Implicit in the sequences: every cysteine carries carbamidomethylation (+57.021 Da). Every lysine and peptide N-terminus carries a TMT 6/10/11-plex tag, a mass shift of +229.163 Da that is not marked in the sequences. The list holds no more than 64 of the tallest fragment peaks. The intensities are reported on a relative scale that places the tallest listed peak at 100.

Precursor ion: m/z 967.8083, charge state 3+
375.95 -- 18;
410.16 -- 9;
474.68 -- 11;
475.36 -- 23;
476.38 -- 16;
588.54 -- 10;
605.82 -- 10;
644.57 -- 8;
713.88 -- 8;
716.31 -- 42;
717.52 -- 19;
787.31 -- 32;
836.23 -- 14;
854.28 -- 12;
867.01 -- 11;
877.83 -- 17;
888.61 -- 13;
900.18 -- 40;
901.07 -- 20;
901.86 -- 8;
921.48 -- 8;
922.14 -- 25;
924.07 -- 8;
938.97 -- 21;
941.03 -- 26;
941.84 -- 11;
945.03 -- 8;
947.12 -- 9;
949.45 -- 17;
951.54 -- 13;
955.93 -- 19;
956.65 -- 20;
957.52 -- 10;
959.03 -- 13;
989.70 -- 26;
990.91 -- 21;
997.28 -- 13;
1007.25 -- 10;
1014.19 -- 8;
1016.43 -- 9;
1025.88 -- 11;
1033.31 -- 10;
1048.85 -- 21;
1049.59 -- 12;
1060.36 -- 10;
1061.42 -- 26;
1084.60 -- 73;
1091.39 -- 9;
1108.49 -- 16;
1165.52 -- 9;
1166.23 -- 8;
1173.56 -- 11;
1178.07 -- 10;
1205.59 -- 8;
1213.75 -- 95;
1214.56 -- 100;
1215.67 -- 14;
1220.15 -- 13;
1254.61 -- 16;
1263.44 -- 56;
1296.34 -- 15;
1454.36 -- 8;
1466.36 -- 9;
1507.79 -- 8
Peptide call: TDDDAEAICSM[Oxidation]CNALTTAQIVK
Estimated confidence: confident, 99%
Modified residues: oxidation on M11 | Elemental formula: C113[13C]8H203N29[15N]2O44S3 | Precursor mass error: +2.0 ppm | Matched intensity: 44%
Peak assignments: 375.95 y1+, 475.36 y2+, 716.31 y4+, 787.31 y5+, 888.61 y6+, 900.18 b14++, 921.48 y14++, 947.12 b7+, 956.65 b15++, 989.70 y7+, 1007.25 b16++, 1048.85 b17-H2O++, 1060.36 b8+, 1084.60 b18-H2O++ or y8-H2O+, 1173.56 y9+, 1213.75 b20++, 1254.61 b21-H2O++, 1263.44 b21++, 1454.36 b11+

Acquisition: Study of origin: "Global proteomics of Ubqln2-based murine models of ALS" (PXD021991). Species in the dataset: Homo sapiens and Mus musculus. The sample: material: hippocampus; tmt channels: Ubqln2 knockout and wild type littermates mixed; method: TMT10-plex SPS-MS3, Orbitrap Fusion; fraction: 11. Protease used: trypsin. Frag. method: CID. Expect fragment mass errors of up to 0.5 m/z.